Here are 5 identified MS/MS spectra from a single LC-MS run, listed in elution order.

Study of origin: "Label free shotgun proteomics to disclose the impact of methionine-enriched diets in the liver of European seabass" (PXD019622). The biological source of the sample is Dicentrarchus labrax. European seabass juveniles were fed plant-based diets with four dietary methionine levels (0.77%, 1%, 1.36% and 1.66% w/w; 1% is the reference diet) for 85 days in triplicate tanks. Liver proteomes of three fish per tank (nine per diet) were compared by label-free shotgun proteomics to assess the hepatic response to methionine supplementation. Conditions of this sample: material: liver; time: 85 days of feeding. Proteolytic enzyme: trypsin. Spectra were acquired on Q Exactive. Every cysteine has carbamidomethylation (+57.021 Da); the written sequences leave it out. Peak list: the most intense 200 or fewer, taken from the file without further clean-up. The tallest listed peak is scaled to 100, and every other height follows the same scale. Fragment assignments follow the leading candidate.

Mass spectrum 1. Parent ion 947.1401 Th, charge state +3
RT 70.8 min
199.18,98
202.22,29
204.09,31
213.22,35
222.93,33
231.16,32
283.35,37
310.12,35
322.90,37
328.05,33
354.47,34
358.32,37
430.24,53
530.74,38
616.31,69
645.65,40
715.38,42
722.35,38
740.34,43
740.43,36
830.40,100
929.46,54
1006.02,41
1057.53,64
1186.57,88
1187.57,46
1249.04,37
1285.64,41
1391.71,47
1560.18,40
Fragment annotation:
  430.24 y4
  616.31 y6 +GE
  715.38 y7 +V
  830.40 y8 +D
  929.46 y9 +V
  1057.53 y10 +Q
  1186.57 y11 +E
  1285.64 y12 +V
  1391.71 b13
  199.18 a2
  1187.57 y11 isotope
Sequence: IITAEKHPDADSLYVEQVDVGEASPR (good, 90%)
Chemical formula: C123H195N33O44 | Calculated monoisotopic mass: 2838.4036 Da | Bond coverage: 9 of 25 | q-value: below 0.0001 | Order taken from the database: I1-L13, G21-E22, A23-R26

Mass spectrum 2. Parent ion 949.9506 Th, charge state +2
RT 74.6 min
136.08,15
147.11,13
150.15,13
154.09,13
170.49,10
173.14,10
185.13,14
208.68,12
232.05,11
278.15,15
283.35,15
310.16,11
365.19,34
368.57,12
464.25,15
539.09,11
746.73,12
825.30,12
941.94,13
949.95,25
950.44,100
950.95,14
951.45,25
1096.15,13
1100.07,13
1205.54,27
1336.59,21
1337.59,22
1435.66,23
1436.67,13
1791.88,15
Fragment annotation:
  147.11 y1 +K
  278.15 y2 +M
  365.19 y3 +S
  464.25 y4 +V
  185.13 b2 +LA
  1205.54 b10
  1336.59 b11 +M
  1435.66 b12 +V
  949.95 p 2+
  136.08 immonium Y
  1436.67 b12 isotope
Sequence: LAEQAERYDEMVVSMK (good, 90%)
Chemical formula: C80H131N21O28S2 | Calculated monoisotopic mass: 1897.8914 Da | Bond coverage: 7 of 15 | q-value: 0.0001 | Order taken from the database: L1-A2, E3-E10

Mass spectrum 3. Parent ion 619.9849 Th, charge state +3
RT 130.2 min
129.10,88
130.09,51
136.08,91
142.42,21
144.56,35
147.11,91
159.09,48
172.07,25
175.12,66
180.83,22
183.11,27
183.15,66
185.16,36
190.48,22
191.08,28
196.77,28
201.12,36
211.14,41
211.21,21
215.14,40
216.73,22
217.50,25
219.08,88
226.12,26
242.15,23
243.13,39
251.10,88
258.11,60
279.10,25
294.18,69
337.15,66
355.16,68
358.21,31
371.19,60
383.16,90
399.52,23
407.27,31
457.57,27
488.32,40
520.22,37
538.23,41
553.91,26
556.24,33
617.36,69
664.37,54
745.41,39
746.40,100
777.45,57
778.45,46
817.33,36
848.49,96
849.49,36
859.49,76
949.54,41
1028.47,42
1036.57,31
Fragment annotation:
  147.11 y1 +K
  294.18 y2 +F
  407.27 y3 +L
  664.37 y5 +QE
  777.45 y6 +I
  848.49 y7 +A
  949.54 y8 +T
  1036.57 y9 +S
  219.08 b2 +M[+15.9949]A
  538.23 b5 +ATF
  129.10 y1-H2O
  130.09 y1-NH3
  226.12 b3-CH4SO
  520.22 b5-H2O
  191.08 a2
  371.19 int IQE
  778.45 y6 isotope
  849.49 y7 isotope
Sequence: M[+15.9949]AATFIGNSTAIQELFK (firm, 99%)
Chemical formula: C83H132N20O26S | Calculated monoisotopic mass: 1856.9342 Da | Bond coverage: 10 of 16 | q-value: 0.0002 | Order taken from the database: M1-A2, A3-F5, I6-N8, Q13-E14

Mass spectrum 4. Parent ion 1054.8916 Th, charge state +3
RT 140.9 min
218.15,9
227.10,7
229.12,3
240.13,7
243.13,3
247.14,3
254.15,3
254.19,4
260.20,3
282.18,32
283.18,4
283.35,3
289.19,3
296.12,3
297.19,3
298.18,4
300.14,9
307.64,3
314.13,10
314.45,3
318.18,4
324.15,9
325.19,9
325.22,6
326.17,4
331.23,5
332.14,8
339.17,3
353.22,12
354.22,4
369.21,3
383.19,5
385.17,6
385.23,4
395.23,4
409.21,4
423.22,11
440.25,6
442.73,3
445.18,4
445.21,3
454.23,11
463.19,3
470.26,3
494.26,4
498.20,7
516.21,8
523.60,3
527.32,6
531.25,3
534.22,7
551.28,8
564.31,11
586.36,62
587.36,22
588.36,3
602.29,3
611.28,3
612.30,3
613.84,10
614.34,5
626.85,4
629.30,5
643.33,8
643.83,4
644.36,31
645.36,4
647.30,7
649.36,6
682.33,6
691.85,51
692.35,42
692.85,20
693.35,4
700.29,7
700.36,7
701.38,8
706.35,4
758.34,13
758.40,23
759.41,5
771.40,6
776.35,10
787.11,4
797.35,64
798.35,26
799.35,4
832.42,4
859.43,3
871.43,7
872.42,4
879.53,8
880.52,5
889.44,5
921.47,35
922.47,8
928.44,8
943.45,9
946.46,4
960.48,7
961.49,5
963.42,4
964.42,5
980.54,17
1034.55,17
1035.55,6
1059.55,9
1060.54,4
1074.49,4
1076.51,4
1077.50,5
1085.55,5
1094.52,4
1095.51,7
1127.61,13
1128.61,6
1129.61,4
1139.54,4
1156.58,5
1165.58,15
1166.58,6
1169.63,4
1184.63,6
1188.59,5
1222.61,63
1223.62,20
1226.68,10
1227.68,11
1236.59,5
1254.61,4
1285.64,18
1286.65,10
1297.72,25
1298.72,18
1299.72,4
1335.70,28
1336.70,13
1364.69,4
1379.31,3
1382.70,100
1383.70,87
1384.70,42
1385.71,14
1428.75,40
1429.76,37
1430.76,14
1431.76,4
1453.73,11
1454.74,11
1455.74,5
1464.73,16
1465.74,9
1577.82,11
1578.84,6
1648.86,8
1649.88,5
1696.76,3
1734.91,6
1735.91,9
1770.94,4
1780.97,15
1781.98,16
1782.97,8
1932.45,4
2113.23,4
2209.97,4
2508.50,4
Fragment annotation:
  218.15 y2 +AK
  289.19 y3 +A
  586.36 y6 +PSL
  701.38 y7 +D
  832.42 y8 +M
  960.48 y9 +Q
  1059.55 y10 +V
  1188.59 y11 +E
  1285.64 y12 +P
  643.33 y12 2+
  1382.70 y13 +P
  691.85 y13 2+
  1453.73 y14 +A
  1734.91 y17 +PAL
  1156.58 y22 2+
  527.32 b5
  980.54 b9
  1127.61 b10 +F
  564.31 b10 2+
  1226.68 b11 +V
  613.84 b11 2+
  1297.72 b12 +A
  649.36 b12 2+
  1428.75 b13 +M
  1780.97 b17
  943.45 y9-NH3
  1364.69 y13-H2O
  1464.73 b28-NH3 2+
  227.10 int PE
  229.12 int EV
  243.13 int LE
  247.14 int FV
  282.18 int PAL
  298.18 int PSL
  300.14 int AMP
  318.18 int FVA
  324.15 int PPE
  325.19 int PNL
  326.17 int PEV
  353.22 int PALA
  369.21 int PSLA
  383.19 int IGDP
  423.22 int PPEV
  440.25 int PSLAA
  454.23 int PNLE
  551.28 int PPEVQ
  682.33 int PPEVQM
  700.29 int PEVQMD
  700.36 int PNLEFV
  283.18 int PAL isotope
  354.22 int PALA isotope
  587.36 y6 isotope
  588.36 y6 2nd isotope
  614.34 b11 2+ isotope
  643.83 y12 2+ isotope
  692.35 y13 2+ isotope
  692.85 y13 2+ 2nd isotope
  693.35 y13 2+ 3rd isotope
  961.49 y9 isotope
  1060.54 y10 isotope
  1128.61 b10 isotope
  1129.61 b10 2nd isotope
  1227.68 b11 isotope
  1286.65 y12 isotope
  1298.72 b12 isotope
  1299.72 b12 2nd isotope
  1383.70 y13 isotope
  1384.70 y13 2nd isotope
  1385.71 y13 3rd isotope
  1429.76 b13 isotope
  1430.76 b13 2nd isotope
  1431.76 b13 3rd isotope
  1454.74 y14 isotope
  1455.74 y14 2nd isotope
  1735.91 y17 isotope
  1781.98 b17 isotope
  1782.97 b17 2nd isotope
Sequence: KLIGDPNLEFVAMPALAPPEVQMDPSLAAK (firm, 98%)
Chemical formula: C143H232N34O42S2 | Calculated monoisotopic mass: 3161.6505 Da | Bond coverage: 18 of 29 | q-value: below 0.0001 | Order taken from the database: K1-D5, P6-L8, P14-L16, P25-L27, A29-K30

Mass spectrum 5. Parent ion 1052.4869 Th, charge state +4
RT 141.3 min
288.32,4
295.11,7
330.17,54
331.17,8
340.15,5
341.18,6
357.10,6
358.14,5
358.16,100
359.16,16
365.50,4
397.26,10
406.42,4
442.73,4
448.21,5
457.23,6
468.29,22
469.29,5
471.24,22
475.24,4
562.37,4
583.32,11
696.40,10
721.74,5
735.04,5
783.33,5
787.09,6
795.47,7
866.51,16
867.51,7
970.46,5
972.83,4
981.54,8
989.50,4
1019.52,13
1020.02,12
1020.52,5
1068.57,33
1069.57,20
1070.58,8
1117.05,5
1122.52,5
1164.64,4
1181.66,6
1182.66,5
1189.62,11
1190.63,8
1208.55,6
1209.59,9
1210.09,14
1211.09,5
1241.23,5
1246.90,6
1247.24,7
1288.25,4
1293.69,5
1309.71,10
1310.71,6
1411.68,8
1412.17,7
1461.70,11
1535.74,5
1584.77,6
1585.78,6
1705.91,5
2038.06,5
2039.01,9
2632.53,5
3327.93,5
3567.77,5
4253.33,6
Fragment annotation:
  397.26 y3 +HLK
  468.29 y4 +A
  583.32 y5 +D
  696.40 y6 +L
  795.47 y7 +V
  866.51 y8 +A
  981.54 y9 +D
  1068.57 y10 +S
  1181.66 y11 +I
  1309.71 y12 +Q
  1584.77 y14 +CD
  1019.52 y18 2+
  1209.59 y22 2+
  358.16 b3 +[+42.0106]-SDL
  471.24 b4 +L
  340.15 b3-H2O
  330.17 a3
  295.11 int FM[+15.9949]
  341.18 int PDK
  457.23 int DLLD
  331.17 a3 isotope
  359.16 b3 isotope
  469.29 y4 isotope
  867.51 y8 isotope
  1020.02 y18 2+ isotope
  1020.52 y18 2+ 2nd isotope
  1069.57 y10 isotope
  1070.58 y10 2nd isotope
  1182.66 y11 isotope
  1210.09 y22 2+ isotope
  1310.71 y12 isotope
  1585.78 y14 isotope
Sequence: [+42.0106]-SDLLDDGSFM[+15.9949]FTSESVGEGHPDKICDQISDAVLDAHLK (good, 90%)
Chemical formula: C179H276N46O67S2 | Calculated monoisotopic mass: 4205.9045 Da | Bond coverage: 15 of 37 | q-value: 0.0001 | Order taken from the database: S1-L3, D5-V16, G17-H20, P21-I24, C25-D26, H36-K38